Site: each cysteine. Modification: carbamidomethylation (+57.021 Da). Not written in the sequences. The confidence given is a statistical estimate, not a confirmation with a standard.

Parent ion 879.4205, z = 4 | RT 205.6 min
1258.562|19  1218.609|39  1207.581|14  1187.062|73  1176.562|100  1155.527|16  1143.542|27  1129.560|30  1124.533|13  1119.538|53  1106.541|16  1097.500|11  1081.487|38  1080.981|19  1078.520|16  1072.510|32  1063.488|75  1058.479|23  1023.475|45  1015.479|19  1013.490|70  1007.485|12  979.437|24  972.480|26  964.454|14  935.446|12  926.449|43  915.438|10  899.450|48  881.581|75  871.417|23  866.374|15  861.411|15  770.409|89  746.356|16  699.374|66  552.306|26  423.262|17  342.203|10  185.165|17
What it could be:
  LVEYGVVSEKDRDQLFYTDDENEAFEYLK 0.90
PTMs: none
Explained intensity: 37%
Cleavages seen: 9 of 28
Source protein: Lysine decarboxylase domain-containing protein (BN1205_060750, B9Q6L3)
Residues: 318-346
Protein's organism: Toxoplasma gondii
Assignments: y6+ = 770.409, b20++ = 1187.062, y8+ = 1013.490, y5+ = 699.374, y7+ = 899.450, b19++ = 1129.560, y4+ = 552.306, y26+++ = 1058.479, y3+ = 423.262, a2+ = 185.165, y9-H2O+ = 1124.533, b3+ = 342.203

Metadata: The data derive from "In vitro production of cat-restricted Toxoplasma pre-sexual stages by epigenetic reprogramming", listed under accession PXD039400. Organisms in this study: Homo sapiens and Toxoplasma gondii RH. The proteins underwent trypsin digestion. Acquired on Q Exactive HF.